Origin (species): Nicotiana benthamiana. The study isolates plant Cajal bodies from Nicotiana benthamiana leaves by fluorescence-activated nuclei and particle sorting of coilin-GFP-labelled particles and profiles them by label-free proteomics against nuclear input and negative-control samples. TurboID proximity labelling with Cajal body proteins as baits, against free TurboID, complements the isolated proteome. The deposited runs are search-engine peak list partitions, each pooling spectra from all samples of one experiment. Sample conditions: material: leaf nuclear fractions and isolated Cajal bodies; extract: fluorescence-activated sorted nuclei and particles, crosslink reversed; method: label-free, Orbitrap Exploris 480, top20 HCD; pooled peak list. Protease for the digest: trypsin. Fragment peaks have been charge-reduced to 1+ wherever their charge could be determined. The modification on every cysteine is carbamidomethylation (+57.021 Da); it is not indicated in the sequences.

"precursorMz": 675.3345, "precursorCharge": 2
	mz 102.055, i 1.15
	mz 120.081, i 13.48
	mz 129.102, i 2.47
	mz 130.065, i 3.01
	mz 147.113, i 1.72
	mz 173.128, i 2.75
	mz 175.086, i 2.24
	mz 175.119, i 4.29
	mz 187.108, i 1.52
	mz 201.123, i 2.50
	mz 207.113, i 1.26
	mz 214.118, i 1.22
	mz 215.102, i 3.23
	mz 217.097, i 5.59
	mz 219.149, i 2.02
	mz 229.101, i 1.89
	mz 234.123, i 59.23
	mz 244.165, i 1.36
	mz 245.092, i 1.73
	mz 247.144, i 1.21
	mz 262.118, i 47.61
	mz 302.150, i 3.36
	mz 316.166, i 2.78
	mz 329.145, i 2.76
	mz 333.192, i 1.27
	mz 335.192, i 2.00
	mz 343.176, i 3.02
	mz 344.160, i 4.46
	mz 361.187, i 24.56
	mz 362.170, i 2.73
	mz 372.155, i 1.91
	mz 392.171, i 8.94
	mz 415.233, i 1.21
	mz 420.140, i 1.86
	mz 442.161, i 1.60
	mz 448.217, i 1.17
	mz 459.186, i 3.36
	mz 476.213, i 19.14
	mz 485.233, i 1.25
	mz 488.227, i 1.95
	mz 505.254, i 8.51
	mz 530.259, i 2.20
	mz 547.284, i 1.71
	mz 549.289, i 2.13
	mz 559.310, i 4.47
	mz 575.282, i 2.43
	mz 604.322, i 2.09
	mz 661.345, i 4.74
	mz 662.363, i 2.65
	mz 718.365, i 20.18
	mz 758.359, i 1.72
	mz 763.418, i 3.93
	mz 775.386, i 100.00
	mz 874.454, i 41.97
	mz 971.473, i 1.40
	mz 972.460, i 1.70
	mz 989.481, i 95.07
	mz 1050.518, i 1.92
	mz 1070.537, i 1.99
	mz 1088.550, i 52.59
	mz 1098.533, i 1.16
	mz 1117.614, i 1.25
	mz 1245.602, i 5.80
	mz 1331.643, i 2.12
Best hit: NFVDVGGGVLGCR
Posterior probability: 99%
Alternative assignments: none
Elemental formula: C57H92N18O18S; Calculated mass: 1348.6558 Da; Mass error: -1.0 ppm; Explained intensity: 89%; Bond coverage: 10 of 12; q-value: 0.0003; Observed mass: 1348.654 Da; Residues whose order the peaks leave open: N1-F2, G11-C12
Assignments:
F immonium	120.081
y(1)	175.119
int. VD-28	187.108
int. VGG	214.118
int. VD	215.102
int. FV-28	219.149
a(2)	234.123
b(2)-17	245.092
int. FV	247.144
b(2)	262.118
int. DVGG	329.145
a(3)	333.192
b(3)-18	343.176
b(3)-17	344.160
b(3)	361.187
int. FVD	362.170
y(3)	392.171
a(4)	448.217
b(4)-17	459.186
b(4)	476.213
y(4)-17	488.227
y(4)	505.254
a(5)	547.284
b(5)	575.282
y(5)	604.322
y(6)	661.345
y(7)	718.365
y(8)-17	758.359
y(8)	775.386
y(9)	874.454
y(10)-18	971.473
y(10)-17	972.460
y(10)	989.481
y(11)-18	1070.537
y(11)	1088.550